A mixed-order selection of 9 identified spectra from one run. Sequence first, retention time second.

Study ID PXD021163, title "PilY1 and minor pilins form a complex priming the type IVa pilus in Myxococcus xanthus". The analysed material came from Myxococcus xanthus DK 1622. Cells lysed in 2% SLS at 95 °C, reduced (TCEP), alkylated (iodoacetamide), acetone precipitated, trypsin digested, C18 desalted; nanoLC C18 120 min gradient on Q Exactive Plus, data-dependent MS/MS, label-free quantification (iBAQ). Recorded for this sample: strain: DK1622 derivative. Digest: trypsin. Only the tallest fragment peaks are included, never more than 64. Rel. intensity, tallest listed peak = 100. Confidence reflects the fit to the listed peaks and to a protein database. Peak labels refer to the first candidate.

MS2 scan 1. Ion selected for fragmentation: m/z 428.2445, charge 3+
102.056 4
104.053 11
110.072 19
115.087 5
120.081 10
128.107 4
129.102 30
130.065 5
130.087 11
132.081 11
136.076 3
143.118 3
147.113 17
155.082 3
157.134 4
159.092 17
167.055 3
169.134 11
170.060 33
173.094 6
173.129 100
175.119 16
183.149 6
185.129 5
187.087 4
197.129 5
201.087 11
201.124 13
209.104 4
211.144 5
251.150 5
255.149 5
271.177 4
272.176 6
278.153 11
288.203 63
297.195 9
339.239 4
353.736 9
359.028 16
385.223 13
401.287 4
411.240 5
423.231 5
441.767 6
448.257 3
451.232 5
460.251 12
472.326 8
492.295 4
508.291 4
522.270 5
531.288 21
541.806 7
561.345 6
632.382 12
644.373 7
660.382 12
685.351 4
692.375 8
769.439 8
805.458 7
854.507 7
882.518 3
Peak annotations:
ion	m/z
imm(E)	102.056
imm(M)	104.053
imm(H)	110.072
y_1-H2O	129.102
y_1-NH3	130.087
y_1	147.113
a_2	173.129
b_2	201.124
y_2	278.153
y_7²⁺	385.223
y_8²⁺	441.767
y_4	448.257
internal AELH	451.232
y_10²⁺	541.806
y_5	561.345
y_6	632.382
y_7	769.439
y_8	882.518
Best match: SLAELHALGIMK 99%
Probably co-isolated: WLKPLLAGDIR [z=3] - y_1 175.119, y_2 288.203, y_4 460.251, y_5 531.288, y_6 644.373, y_8 854.507
Retention time: 63.4 min

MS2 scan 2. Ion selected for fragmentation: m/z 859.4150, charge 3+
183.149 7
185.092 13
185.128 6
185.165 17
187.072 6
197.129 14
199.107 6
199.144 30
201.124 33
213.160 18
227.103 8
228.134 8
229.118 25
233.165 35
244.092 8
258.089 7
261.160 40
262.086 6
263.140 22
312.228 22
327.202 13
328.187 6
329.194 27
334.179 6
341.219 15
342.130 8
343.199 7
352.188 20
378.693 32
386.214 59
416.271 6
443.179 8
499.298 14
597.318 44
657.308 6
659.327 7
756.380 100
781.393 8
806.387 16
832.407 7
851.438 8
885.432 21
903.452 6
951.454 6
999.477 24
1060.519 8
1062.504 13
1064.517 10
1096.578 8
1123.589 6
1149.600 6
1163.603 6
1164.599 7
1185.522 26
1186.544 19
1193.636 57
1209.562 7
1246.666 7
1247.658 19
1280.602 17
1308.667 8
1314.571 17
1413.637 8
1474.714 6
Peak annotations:
ion	m/z
internal LV-CO	185.165
internal EG	187.072
internal PE-CO	199.107
internal VV	199.144
internal VE-CO	201.124
internal LV	213.160
internal PE	227.103
internal VE	229.118
a_2	233.165
internal EN	244.092
internal PC(cam)	258.089
b_2	261.160
internal LVV	312.228
internal VVE	328.187
y_3	329.194
internal PED	342.130
y_7²⁺	378.693
y_4	386.214
internal PEDT	443.179
y_5	499.298
internal PEDTTL	657.308
y_6	659.327
y_7	756.380
y_8	885.432
b_8	951.454
y_9	999.477
b_9	1064.517
b_10	1163.603
b_10 isotope	1164.599
y_11	1185.522
y_12	1314.571
y_13	1413.637
Best match: LFFPEDTTLVVEGENEPC(cam)IGPGR 99%
Retention time: 90.9 min

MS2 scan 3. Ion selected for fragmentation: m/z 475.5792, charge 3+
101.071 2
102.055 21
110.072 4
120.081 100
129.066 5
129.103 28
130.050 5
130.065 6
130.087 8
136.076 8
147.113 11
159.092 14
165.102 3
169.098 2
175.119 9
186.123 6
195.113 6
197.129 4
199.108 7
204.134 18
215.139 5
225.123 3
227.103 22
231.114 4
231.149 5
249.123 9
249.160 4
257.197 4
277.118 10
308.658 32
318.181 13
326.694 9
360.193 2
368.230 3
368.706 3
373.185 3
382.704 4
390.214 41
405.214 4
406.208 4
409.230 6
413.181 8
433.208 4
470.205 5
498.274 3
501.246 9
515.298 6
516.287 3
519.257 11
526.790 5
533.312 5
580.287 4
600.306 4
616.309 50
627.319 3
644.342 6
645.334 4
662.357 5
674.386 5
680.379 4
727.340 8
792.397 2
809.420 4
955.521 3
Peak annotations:
ion	m/z
imm(E)	102.055
imm(F)	120.081
b_2²⁺	129.103
y_1-NH3	130.087
y_1	147.113
imm(W)	159.092
y_2-H2O	186.123
internal EP-CO	199.108
y_2	204.134
internal EP	227.103
internal FE-CO	249.123
b_2	257.197
internal FE	277.118
y_5²⁺	308.658
y_3	390.214
b_6²⁺	405.214
internal PEW	413.181
internal PEWG	470.205
y_4-H2O	501.246
b_4-H2O	515.298
b_4-NH3	516.287
y_4	519.257
b_4	533.312
y_5	616.309
b_5	680.379
y_6-H2O	727.340
b_6-NH3	792.397
b_6	809.420
Best match: KKFEFEPEWGK 99%
Retention time: 44.1 min

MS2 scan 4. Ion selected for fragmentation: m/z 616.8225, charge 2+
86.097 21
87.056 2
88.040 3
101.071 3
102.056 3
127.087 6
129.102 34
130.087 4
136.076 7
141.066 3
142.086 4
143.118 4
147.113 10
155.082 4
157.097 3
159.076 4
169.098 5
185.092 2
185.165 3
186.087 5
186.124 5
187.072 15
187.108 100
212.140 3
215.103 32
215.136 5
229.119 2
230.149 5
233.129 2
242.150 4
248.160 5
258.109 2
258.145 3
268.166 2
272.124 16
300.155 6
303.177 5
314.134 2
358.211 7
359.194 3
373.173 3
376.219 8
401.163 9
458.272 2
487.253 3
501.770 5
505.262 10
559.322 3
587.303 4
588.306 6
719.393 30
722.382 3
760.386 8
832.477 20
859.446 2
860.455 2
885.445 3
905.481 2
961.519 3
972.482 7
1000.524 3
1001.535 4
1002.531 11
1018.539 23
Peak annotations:
ion	m/z
imm(L/I)	86.097
a_1	88.040
imm(Q)	101.071
imm(E)	102.056
y_1-H2O	129.102
y_1-NH3	130.087
y_1	147.113
internal VG	157.097
internal GE-CO	159.076
internal GE	187.072
a_2	187.108
b_2	215.103
y_2-H2O	230.149
y_2	248.160
internal EQ	258.109
b_3	272.124
internal GEI	300.155
y_3-H2O	358.211
y_3-NH3	359.194
a_4	373.173
y_3	376.219
b_4	401.163
y_4-H2O	487.253
y_4	505.262
y_6	719.393
y_7	832.477
y_8	961.519
y_9-H2O	1000.524
y_9-H2O isotope	1001.535
y_9	1018.539
Best match: DVGEITLEQTK 99%
Retention time: 40.2 min

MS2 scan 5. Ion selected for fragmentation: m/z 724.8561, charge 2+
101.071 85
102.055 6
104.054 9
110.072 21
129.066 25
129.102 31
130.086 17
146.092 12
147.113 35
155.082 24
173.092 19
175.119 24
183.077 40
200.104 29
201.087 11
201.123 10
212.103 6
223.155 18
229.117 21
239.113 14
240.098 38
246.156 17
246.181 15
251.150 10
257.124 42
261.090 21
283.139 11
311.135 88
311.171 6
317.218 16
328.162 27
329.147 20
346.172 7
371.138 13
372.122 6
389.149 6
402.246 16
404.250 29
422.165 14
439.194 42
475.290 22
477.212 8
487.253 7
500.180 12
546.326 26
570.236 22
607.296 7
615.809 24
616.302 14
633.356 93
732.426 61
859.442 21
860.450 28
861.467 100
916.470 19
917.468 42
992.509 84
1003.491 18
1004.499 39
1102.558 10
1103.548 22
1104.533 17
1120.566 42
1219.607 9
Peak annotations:
ion	m/z
imm(Q)	101.071
a_1	102.055
imm(M)	104.054
y_1-H2O	129.102
y_1-NH3	130.086
y_1	147.113
a_2	173.092
b_2-H2O	183.077
internal AQ	200.104
b_2	201.087
internal EV-CO	201.123
internal EV	229.117
y_2	246.181
internal QQ	257.124
internal ME	261.090
b_3-H2O	311.135
y_3	317.218
internal AQQ	328.162
b_3	329.147
internal QME-H2O	371.138
internal QME	389.149
y_4	404.250
b_4-H2O	439.194
y_5	475.290
y_6	546.326
b_5-H2O	570.236
y_12-H2O²⁺	615.809
y_12-NH3²⁺	616.302
y_7	633.356
y_8	732.426
y_9	861.467
y_10	992.509
y_11-H2O	1102.558
y_11-NH3	1103.548
y_11	1120.566
Best match: EAQQMEVSAASAVK 99%
Retention time: 31.3 min

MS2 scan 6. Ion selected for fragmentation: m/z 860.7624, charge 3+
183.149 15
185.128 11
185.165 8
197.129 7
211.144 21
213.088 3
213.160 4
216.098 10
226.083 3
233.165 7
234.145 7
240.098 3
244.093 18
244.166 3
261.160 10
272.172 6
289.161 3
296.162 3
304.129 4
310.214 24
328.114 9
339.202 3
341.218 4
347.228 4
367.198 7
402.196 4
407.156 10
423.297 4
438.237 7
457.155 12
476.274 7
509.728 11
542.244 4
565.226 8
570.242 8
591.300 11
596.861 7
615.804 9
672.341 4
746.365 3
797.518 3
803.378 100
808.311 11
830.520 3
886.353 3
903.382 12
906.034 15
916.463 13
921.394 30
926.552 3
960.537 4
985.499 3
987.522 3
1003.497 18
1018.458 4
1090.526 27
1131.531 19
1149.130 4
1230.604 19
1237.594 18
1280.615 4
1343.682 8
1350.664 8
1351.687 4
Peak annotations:
ion	m/z
internal IP-CO	183.149
internal IV-CO	185.165
internal IP	211.144
internal PD	213.088
internal IV	213.160
a_2	216.098
b_2-H2O	226.083
internal LF-CO	233.165
y_2	234.145
b_2	244.093
internal LF	261.160
internal PIV	310.214
internal PDD	328.114
y_3	347.228
y_7²⁺	402.196
b_3	407.156
internal IPIV	423.297
internal PDDE	457.155
y_4	476.274
b_5	565.226
internal PDDEL	570.242
y_5	591.300
y_7	803.378
b_7	808.311
b_8-H2O	903.382
y_8	916.463
b_8	921.394
y_9	1003.497
b_9	1018.458
y_10	1090.526
b_10	1131.531
b_11	1230.604
y_11	1237.594
b_12	1343.682
Best match: NEYGTQDIPIVLFSSLPDDELSK 99%
Retention time: 111.3 min

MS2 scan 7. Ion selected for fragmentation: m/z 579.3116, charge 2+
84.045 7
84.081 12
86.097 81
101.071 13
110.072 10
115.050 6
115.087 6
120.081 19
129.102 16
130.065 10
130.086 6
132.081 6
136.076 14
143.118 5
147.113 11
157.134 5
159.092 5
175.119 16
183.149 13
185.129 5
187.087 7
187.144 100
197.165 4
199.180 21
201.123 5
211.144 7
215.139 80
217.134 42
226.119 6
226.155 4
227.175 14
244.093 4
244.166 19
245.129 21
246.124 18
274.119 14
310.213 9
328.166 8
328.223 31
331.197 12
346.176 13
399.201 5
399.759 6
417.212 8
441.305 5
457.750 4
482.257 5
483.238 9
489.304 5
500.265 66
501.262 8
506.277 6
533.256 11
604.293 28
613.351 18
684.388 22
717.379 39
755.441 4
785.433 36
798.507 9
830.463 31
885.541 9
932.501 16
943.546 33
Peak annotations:
ion	m/z
imm(L/I)	86.097
a_2	101.071
imm(F)	120.081
y_1	175.119
b_3	226.119
internal PFT-H2O	328.166
internal PFT	346.176
internal APFT	417.212
y_8-H2O²⁺	457.750
y_4-H2O	482.257
y_4-NH3	483.238
y_4	500.265
y_9-H2O²⁺	506.277
y_5	613.351
y_6	684.388
y_7	785.433
y_8	932.501
Best match: GAPFTALPPMR 99%
Probably co-isolated: TLLLLASDSPK [z=2] - y_1 147.113, b_2 215.139, y_2 244.166, b_3 328.223, y_3 331.197, b_4 441.305, y_5 533.256, y_6 604.293, y_7 717.379, y_8 830.463, y_9 943.546
Retention time: 63.0 min

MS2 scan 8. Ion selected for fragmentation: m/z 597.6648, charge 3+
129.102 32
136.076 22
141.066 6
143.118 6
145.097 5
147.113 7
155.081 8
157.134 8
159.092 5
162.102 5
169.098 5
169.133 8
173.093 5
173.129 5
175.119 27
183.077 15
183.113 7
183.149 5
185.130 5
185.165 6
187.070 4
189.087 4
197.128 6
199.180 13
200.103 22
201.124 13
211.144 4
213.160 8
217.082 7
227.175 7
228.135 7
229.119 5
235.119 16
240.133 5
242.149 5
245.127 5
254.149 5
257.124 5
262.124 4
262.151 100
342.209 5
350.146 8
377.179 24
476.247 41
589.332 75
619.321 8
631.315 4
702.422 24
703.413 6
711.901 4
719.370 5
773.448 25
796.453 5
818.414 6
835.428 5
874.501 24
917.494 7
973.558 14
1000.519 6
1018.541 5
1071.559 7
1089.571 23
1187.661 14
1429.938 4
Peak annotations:
ion	m/z
internal TA-CO	145.097
internal TA-H2O	155.081
internal AI-CO	157.134
internal TA	173.093
internal VT-CO	173.129
y_1	175.119
b_2-NH3	183.077
internal VT-H2O	183.113
internal LP-CO	183.149
internal AI	185.130
internal LV-CO	185.165
internal IL-CO	199.180
b_2	200.103
internal VT	201.124
internal LP	211.144
internal LV	213.160
internal IL	227.175
internal PH	235.119
y_2-NH3	245.127
b_3	257.124
y_2	262.151
internal PHD	350.146
y_3	377.179
y_4	476.247
y_5	589.332
y_6	702.422
y_7	773.448
y_15²⁺	796.453
b_8	818.414
y_8	874.501
b_9	917.494
y_9	973.558
b_10-H2O	1000.519
b_10	1018.541
b_11-H2O	1071.559
b_11	1089.571
y_11	1187.661
Best match: AQGLPHDVVTAILVDSR 99%
Retention time: 79.2 min

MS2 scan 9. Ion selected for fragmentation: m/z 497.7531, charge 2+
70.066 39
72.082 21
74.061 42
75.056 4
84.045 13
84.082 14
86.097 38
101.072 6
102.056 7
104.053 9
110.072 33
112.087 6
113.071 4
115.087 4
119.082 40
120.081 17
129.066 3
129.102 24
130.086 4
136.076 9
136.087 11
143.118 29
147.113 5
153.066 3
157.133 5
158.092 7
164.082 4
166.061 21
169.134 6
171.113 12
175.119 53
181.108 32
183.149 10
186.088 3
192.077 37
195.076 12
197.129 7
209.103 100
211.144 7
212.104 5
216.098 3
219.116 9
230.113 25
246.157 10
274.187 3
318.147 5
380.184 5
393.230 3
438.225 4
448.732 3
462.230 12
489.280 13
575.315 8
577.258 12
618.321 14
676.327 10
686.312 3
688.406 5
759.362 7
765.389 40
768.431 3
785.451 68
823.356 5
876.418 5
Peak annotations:
ion	m/z
imm(V)	72.082
a_1	74.061
imm(E-H2O)	84.045
imm(Q)	101.072
imm(E)	102.056
imm(R-NH3)	112.087
imm(F)	120.081
y_1-NH3	158.092
y_1	175.119
b_2-H2O	212.104
b_2	230.113
y_2	274.187
y_7-H2O²⁺	438.225
y_4	489.280
y_5	618.321
y_6	765.389
y_7-NH3	876.418
Best match: TQFESQVR 99%
Retention time: 17.4 min